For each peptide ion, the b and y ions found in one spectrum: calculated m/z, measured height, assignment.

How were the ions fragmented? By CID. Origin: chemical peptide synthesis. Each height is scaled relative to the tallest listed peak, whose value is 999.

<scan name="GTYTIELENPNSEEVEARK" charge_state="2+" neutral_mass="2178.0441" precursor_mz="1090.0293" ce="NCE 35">
<moz>303.214 322.140 374.251 423.187 503.294 531.265 536.271 602.362 636.813 665.314 701.334 731.405 757.876 778.398 822.397 860.447 878.939 907.441 929.463 947.479 1016.977 1021.484 1061.519 1061.522 1118.536 1158.575 1232.579 1272.618 1319.611 1401.661 1448.654 1514.745 1577.697 1643.787 1676.765 1756.871 1805.808 1857.919 1876.845</moz>
<intensity>3 1 86 32 97 6 16 138 35 38 12 118 19 47 95 63 39 60 149 95 12 61 75 75 27 999 9 731 10 397 16 275 14 204 23 36 19 7 6</intensity>
<ion>"y2" "b3" "y3" "b4" "y4" "y9^2" "b5" "y5" "y11^2" "b6" "y12^2" "y6" "y13^2" "b7" "y14^2" "y7" "y15^2" "b8" "y16^2" "y8" "b18^2" "b9" "y18^2" "y9" "b10" "y10" "b11" "y11" "b12" "y12" "b13" "y13" "b14" "y14" "b15" "y15" "b16" "y16" "b17"</ion>
</scan>

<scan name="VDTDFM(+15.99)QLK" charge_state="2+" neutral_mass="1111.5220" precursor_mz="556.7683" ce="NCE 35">
<moz>215.103 260.197 268.149 316.150 341.683 388.255 399.197 431.177 449.721 507.234 535.291 578.246 682.359 725.281 797.386 853.340 898.434 966.424 1013.461</moz>
<intensity>297 67 6 94 14 95 21 134 528 116 299 55 345 60 300 60 999 226 149</intensity>
<ion>"b2" "y2" "y4^2" "b3" "y5^2" "y3" "y6^2" "b4" "y7^2" "y8^2" "y4" "b5" "y5" "b6" "y6" "b7" "y7" "b8" "y8"</ion>
</scan>

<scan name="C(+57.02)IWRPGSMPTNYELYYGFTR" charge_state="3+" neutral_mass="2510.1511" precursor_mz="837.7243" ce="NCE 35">
<moz>274.122 276.167 322.164 357.181 403.695 423.235 429.208 460.201 460.237 480.257 524.759 543.255 593.778 606.290 616.302 643.320 650.800 663.312 732.332 762.362 770.377 796.853 806.383 827.882 853.395 857.409 919.467 934.927 948.435 988.449 1016.458 1026.486 1044.969 1048.510 1085.502 1118.503 1119.526 1169.027 1186.550 1211.573 1300.593 1325.616 1426.664 1463.656 1523.717 1592.698 1654.757 1868.846</moz>
<intensity>35 59 6 12 47 102 38 44 44 476 24 38 105 46 286 639 60 60 539 665 56 658 934 106 752 107 530 999 480 542 701 195 203 523 31 258 564 80 55 196 53 38 26 17 56 21 2 2</intensity>
<ion>"b2" "y2" "y5^2" "b5^2" "y6^2" "y3" "b7^2" "b3" "y7^2" "y4" "y8^2" "b9^2" "b10^2" "y9^2" "b4" "y5" "b11^2" "y10^2" "b12^2" "y12^2" "b6" "b13^2" "y6" "y13^2" "b14^2" "b7" "y7" "b15^2" "y16^2" "b8" "b16^2" "y17^2" "b17^2" "y8" "b9" "b18^2" "y18^2" "b19^2" "b10" "y9" "b11" "y10" "y11" "b12" "y12" "b13" "y13" "b15"</ion>
</scan>

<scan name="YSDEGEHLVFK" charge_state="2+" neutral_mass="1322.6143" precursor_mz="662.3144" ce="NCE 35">
<moz>251.103 294.181 322.200 366.130 386.721 393.250 415.232 466.193 479.753 495.172 506.334 515.727 537.267 552.194 580.783 589.262 643.393 681.236 772.435 818.295 829.457 931.379 958.499 1030.448 1073.526 1160.558 1177.516</moz>
<intensity>114 537 8 171 5 333 62 8 230 123 322 19 963 25 843 12 493 66 177 226 999 435 411 956 580 193 434</intensity>
<ion>"b2" "y2" "y5^2" "b3" "y6^2" "y3" "y7^2" "b8^2" "y8^2" "b4" "y4" "b9^2" "y9^2" "b5" "y10^2" "b10^2" "y5" "b6" "y6" "b7" "y7" "b8" "y8" "b9" "y9" "y10" "b10"</ion>
</scan>

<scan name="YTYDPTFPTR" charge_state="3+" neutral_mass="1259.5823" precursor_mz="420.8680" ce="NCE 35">
<moz>175.119 187.113 260.648 265.118 276.167 311.171 373.219 428.182 498.743 520.288 543.209 549.267 621.336 640.261 718.388 741.309 888.377</moz>
<intensity>142 113 470 300 17 14 999 3 411 437 57 19 7 38 6 361 74</intensity>
<ion>"y1" "y3^2" "y4^2" "b2" "y2" "y5^2" "y3" "b3" "y8^2" "y4" "b4" "y9^2" "y5" "b5" "y6" "b6" "b7"</ion>
</scan>

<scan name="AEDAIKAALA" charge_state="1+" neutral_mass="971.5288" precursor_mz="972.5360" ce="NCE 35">
<moz>316.114 387.151 473.308 500.235 586.392 628.330 657.429 699.367 770.404 772.456 883.488 901.499</moz>
<intensity>24 89 94 143 12 85 39 298 568 51 999 15</intensity>
<ion>"b3" "b4" "y5" "b5" "y6" "b6" "y7" "b7" "b8" "y8" "b9" "y9"</ion>
</scan>

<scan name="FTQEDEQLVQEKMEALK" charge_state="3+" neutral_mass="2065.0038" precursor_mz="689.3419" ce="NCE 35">
<moz>249.123 260.197 296.162 331.234 360.210 377.182 424.731 460.277 488.760 506.225 538.294 591.317 594.836 621.251 658.866 719.412 723.387 738.354 750.294 780.901 803.875 845.422 848.455 868.396 878.353 903.914 909.451 959.975 960.456 976.513 991.437 1075.582 1090.505 1188.666 1218.564 1316.724 1347.606 1445.767 1475.701 1560.794</moz>
<intensity>56 4 1 15 14 14 13 9 60 23 62 22 106 16 67 15 111 2 3 291 2 608 20 3 10 4 999 201 201 31 13 14 9 4 3 1 2 2 1 1</intensity>
<ion>"b2" "y2" "y5^2" "y3" "y6^2" "b3" "y7^2" "y4" "y8^2" "b4" "y9^2" "y5" "y10^2" "b5" "y11^2" "y6" "y12^2" "b12^2" "b6" "y13^2" "b13^2" "y14^2" "y7" "b14^2" "b7" "b15^2" "y15^2" "y16^2" "b16^2" "y8" "b8" "y9" "b9" "y10" "b10" "y11" "b11" "y12" "b12" "y13"</ion>
</scan>